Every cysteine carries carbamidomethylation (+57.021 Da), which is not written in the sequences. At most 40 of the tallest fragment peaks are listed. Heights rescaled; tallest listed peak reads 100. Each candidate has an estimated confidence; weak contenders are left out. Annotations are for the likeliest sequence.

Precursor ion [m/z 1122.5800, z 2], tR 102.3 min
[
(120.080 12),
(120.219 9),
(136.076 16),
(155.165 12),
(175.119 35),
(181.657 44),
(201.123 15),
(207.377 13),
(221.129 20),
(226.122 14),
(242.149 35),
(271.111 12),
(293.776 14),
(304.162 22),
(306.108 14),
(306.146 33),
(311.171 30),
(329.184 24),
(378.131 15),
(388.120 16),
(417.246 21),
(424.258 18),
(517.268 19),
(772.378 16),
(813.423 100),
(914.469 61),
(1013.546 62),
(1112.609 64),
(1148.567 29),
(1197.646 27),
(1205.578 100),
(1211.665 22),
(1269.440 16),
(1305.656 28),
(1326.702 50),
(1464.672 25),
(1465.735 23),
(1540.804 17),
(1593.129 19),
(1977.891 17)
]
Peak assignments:
* 120.08 = imm. F
* 175.12 = y1
* 201.12 = internal SI
* 242.15 = b2
* 311.17 = b3-H2O
* 329.18 = b3
* 378.13 = internal FDD
* 424.26 = b4-H2O
* 517.27 = y5
* 813.42 = y9
* 914.47 = y10
* 1013.55 = y11
* 1112.61 = y12
* 1211.67 = y13
* 1326.70 = y14
* 1540.80 = y16
Suggested sequence: IQSIFDDVDVVVTPGAATGPSR
Probability: 0.99
Formula: C98H158N26O34; Precursor mass error: +0.9 ppm; Matched intensity: 51%; Taxon: Mycobacterium tuberculosis

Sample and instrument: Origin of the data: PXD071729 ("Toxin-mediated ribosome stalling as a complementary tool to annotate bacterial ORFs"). Source organism: Mycobacterium tuberculosis H37Rv. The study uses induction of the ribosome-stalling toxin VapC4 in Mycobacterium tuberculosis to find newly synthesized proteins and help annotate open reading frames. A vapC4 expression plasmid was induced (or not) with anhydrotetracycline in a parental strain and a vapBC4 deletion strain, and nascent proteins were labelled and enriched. The proteins had been digested by trypsin. The data come from Orbitrap Eclipse.